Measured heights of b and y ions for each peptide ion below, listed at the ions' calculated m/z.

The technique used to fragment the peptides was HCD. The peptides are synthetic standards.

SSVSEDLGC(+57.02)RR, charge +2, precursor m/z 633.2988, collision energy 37
mass:175.071 int:17 ion:b2
mass:175.119 int:32 ion:y1
mass:274.140 int:7 ion:b3
mass:331.182 int:100 ion:y5^2
mass:361.172 int:4 ion:b4
mass:388.695 int:16 ion:y6^2
mass:453.217 int:3 ion:y7^2
mass:496.733 int:10 ion:y8^2
mass:546.267 int:11 ion:y9^2
mass:548.272 int:3 ion:y4
mass:589.783 int:6 ion:y10^2
mass:605.241 int:3 ion:b6
mass:661.356 int:8 ion:y5
mass:776.383 int:3 ion:y6
mass:905.426 int:1 ion:y7
mass:992.458 int:4 ion:y8
mass:1091.479 int:5 ion:b10

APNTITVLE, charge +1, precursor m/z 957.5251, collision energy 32
mass:169.097 int:10 ion:b2
mass:261.145 int:22 ion:y2
mass:283.140 int:12 ion:b3
mass:384.188 int:100 ion:b4
mass:497.272 int:51 ion:b5
mass:598.320 int:40 ion:b6
mass:697.388 int:14 ion:b7
mass:810.472 int:12 ion:b8

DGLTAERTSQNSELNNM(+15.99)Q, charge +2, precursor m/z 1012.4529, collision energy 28
mass:147.076 int:15 ion:y1
mass:286.140 int:13 ion:b3
mass:294.112 int:100 ion:y2
mass:387.187 int:12 ion:b4
mass:408.155 int:68 ion:y3
mass:458.225 int:5 ion:b5
mass:522.198 int:48 ion:y4
mass:587.267 int:5 ion:b6
mass:630.794 int:3 ion:b12^2
mass:635.282 int:32 ion:y5
mass:695.316 int:7 ion:b13^2
mass:743.368 int:26 ion:b7
mass:751.858 int:4 ion:b14^2
mass:764.324 int:6 ion:y6
mass:808.879 int:6 ion:b15^2
mass:819.363 int:4 ion:y14^2
mass:844.416 int:22 ion:b8
mass:851.356 int:8 ion:y7
mass:865.901 int:16 ion:b16^2
mass:869.887 int:2 ion:y15^2
mass:931.448 int:24 ion:b9
mass:939.418 int:33 ion:b17^2
mass:965.399 int:6 ion:y8
mass:1059.506 int:39 ion:b10
mass:1093.458 int:2 ion:y9
mass:1173.549 int:31 ion:b11
mass:1180.490 int:2 ion:y10
mass:1260.582 int:15 ion:b12
mass:1389.624 int:30 ion:b13
mass:1437.639 int:2 ion:y12
mass:1502.708 int:11 ion:b14
mass:1616.751 int:2 ion:b15

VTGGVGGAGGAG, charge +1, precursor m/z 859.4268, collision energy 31
mass:261.119 int:21 ion:y4
mass:315.166 int:98 ion:b4
mass:332.156 int:20 ion:y5
mass:389.178 int:28 ion:y6
mass:414.235 int:29 ion:b5
mass:446.199 int:100 ion:y7
mass:471.256 int:17 ion:b6
mass:528.278 int:18 ion:b7
mass:545.268 int:17 ion:y8
mass:599.315 int:44 ion:b8
mass:602.289 int:19 ion:y9
mass:656.336 int:18 ion:b9
mass:659.311 int:48 ion:y10
mass:713.358 int:32 ion:b10
mass:784.395 int:27 ion:b11

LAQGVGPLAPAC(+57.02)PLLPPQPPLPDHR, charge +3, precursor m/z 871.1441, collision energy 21
mass:185.128 int:4 ion:b2
mass:312.178 int:8 ion:y2
mass:313.187 int:10 ion:b3
mass:370.208 int:10 ion:b4
mass:416.227 int:6 ion:y7^2
mass:469.277 int:35 ion:b5
mass:526.298 int:14 ion:b6
mass:577.309 int:82 ion:y10^2
mass:633.851 int:4 ion:y11^2
mass:736.435 int:6 ion:b8
mass:738.920 int:4 ion:y13^2
mass:807.472 int:14 ion:b9
mass:831.447 int:8 ion:y7
mass:902.980 int:22 ion:y16^2
mass:938.499 int:6 ion:y17^2
mass:975.562 int:2 ion:b11
mass:1043.567 int:51 ion:y19^2
mass:1056.558 int:8 ion:y9
mass:1072.078 int:100 ion:y20^2
mass:1121.612 int:8 ion:y21^2
mass:1135.593 int:8 ion:b12
mass:1150.123 int:24 ion:y22^2
mass:1153.611 int:37 ion:y10
mass:1345.730 int:4 ion:b14
mass:1458.814 int:16 ion:b15

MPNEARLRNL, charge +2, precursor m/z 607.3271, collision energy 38
mass:132.102 int:9 ion:y1
mass:229.101 int:20 ion:b2
mass:343.143 int:20 ion:b3
mass:371.738 int:27 ion:y6^2
mass:402.246 int:16 ion:y3
mass:472.186 int:15 ion:b4
mass:484.758 int:63 ion:b8^2
mass:515.330 int:24 ion:y4
mass:541.807 int:63 ion:y9^2
mass:968.509 int:100 ion:b8
mass:1082.607 int:11 ion:y9

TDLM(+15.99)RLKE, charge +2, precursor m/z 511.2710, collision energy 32
mass:148.060 int:31 ion:y1
mass:217.082 int:100 ion:b2
mass:276.155 int:38 ion:y2
mass:317.155 int:4 ion:b5^2
mass:330.166 int:15 ion:b3
mass:389.239 int:7 ion:y3
mass:403.234 int:83 ion:y6^2
mass:437.744 int:18 ion:b7^2
mass:460.747 int:38 ion:y7^2
mass:477.201 int:4 ion:b4
mass:545.341 int:49 ion:y4
mass:633.302 int:31 ion:b5
mass:692.376 int:47 ion:y5
mass:746.387 int:37 ion:b6
mass:805.460 int:60 ion:y6
mass:874.482 int:9 ion:b7
mass:920.487 int:22 ion:y7

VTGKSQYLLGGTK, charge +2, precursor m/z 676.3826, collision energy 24
mass:147.113 int:7 ion:y1
mass:201.123 int:20 ion:b2
mass:248.160 int:5 ion:y2
mass:305.182 int:7 ion:y3
mass:362.203 int:31 ion:y4
mass:386.240 int:18 ion:b4
mass:473.272 int:10 ion:b5
mass:475.287 int:18 ion:y5
mass:547.814 int:17 ion:y10^2
mass:576.325 int:100 ion:y11^2
mass:588.372 int:13 ion:y6
mass:601.330 int:8 ion:b6
mass:603.330 int:2 ion:b12^2
mass:626.848 int:99 ion:y12^2
mass:751.435 int:17 ion:y7
mass:764.394 int:7 ion:b7
mass:877.478 int:9 ion:b8
mass:879.493 int:16 ion:y8
mass:966.525 int:73 ion:y9
mass:990.562 int:13 ion:b9
mass:1047.583 int:2 ion:b10
mass:1094.620 int:3 ion:y10
mass:1104.605 int:3 ion:b11
mass:1151.642 int:23 ion:y11
mass:1205.652 int:4 ion:b12
mass:1252.690 int:2 ion:y12

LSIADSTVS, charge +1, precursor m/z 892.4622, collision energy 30
mass:201.123 int:78 ion:b2
mass:205.118 int:13 ion:y2
mass:314.207 int:46 ion:b3
mass:385.245 int:58 ion:b4
mass:500.271 int:100 ion:b5
mass:587.304 int:27 ion:b6
mass:688.351 int:10 ion:b7
mass:787.420 int:5 ion:b8

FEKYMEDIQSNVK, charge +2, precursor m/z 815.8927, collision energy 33
mass:147.113 int:40 ion:y1
mass:246.181 int:19 ion:y2
mass:277.118 int:36 ion:b2
mass:360.224 int:26 ion:y3
mass:405.213 int:20 ion:b3
mass:447.256 int:58 ion:y4
mass:568.277 int:61 ion:b4
mass:575.315 int:32 ion:y5
mass:677.837 int:70 ion:y11^2
mass:688.399 int:44 ion:y6
mass:699.317 int:11 ion:b5
mass:803.426 int:34 ion:y7
mass:932.468 int:54 ion:y8
mass:943.387 int:10 ion:b7
mass:1063.509 int:100 ion:y9
mass:1226.572 int:87 ion:y10
mass:1354.667 int:12 ion:y11